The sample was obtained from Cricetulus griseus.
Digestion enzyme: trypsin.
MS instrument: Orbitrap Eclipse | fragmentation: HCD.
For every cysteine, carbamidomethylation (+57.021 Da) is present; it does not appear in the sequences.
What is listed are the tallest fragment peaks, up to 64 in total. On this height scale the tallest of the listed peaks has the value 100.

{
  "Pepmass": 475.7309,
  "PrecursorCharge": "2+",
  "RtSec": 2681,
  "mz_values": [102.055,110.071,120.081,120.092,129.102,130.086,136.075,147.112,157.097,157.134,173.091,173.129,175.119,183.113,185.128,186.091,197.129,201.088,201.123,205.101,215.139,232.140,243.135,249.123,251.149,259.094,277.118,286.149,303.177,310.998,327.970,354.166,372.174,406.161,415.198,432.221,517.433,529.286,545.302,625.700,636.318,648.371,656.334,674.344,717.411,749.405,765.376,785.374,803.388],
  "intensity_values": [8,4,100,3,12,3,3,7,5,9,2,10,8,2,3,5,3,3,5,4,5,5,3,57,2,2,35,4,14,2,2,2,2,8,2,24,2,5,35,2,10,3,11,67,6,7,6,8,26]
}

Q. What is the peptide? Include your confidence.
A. FEELEAGR, probability 99%

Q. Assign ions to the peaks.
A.
| m/z | ion |
|---|---|
| 120.081 | imm(F) |
| 674.344 | y6 |
| 249.123 | a2 |
| 545.302 | y5 |
| 277.118 | b2 |
| 803.388 | y7 |
| 432.221 | y4 |
| 303.177 | y3 |
| 656.334 | y6-H2O |
| 785.374 | y7-H2O |
| 406.161 | b3 |
| 175.119 | y1 |
| 102.055 | imm(E) |
| 232.140 | y2 |
| 215.139 | int(EL-CO) |
| 286.149 | y3-NH3 |
| 243.135 | int(EL) |
| 201.088 | int(EA) |
| 354.166 | int(EEL-H2O) |
| 372.174 | int(EEL) |
| 173.091 | int(EA-CO) |

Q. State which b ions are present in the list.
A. b2 and b3.

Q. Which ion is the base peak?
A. For m/z 120.081, the assignment is imm(F): the immonium ion of phenylalanine.

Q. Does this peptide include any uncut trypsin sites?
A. Missed sites: 0.

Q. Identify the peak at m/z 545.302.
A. m/z 545.302 = y5; the last 5 residues (LEAGR), charge 1+.